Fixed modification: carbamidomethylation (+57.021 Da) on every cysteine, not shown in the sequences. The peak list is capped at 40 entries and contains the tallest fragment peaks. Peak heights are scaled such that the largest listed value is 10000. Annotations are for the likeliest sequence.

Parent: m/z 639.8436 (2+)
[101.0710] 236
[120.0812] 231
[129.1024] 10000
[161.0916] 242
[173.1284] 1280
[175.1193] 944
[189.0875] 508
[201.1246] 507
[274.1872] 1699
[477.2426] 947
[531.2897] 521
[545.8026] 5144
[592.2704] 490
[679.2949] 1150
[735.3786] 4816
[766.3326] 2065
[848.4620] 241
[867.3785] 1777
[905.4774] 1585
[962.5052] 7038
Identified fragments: 120.0812 [immonium F], 161.0916 [a2], 175.1193 [y1], 189.0875 [b2], 274.1872 [y2], 531.2897 [y5], 545.8026 [y11^2], 735.3786 [y7], 848.4620 [y8], 905.4774 [y9], 962.5052 [y10]
First choice: STKGGIGFGAEVR
Estimated probability: 0.99
Modified residues: none
Elemental formula: C55H91N17O18
Error: -0.1 ppm
Matched intensity: 55%
Backbone bonds with an ion: 8 of 12
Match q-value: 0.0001
Protein match: ATP-dependent Clp protease ATP-binding subunit ClpX (clpX, Q88KI9)
Taxon: Pseudomonas putida

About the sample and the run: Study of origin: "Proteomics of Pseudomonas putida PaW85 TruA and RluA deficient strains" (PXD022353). The sample comes from Pseudomonas putida KT2440. Experimental condition: strain: PaW85 (KT2440 isogenic); material: whole cells; genotype: truA deletion; medium: M9 glucose + casamino acids; time: mid-log phase. Proteins were cut into peptides with trypsin. The experiment used LTQ Orbitrap XL as its mass spectrometer.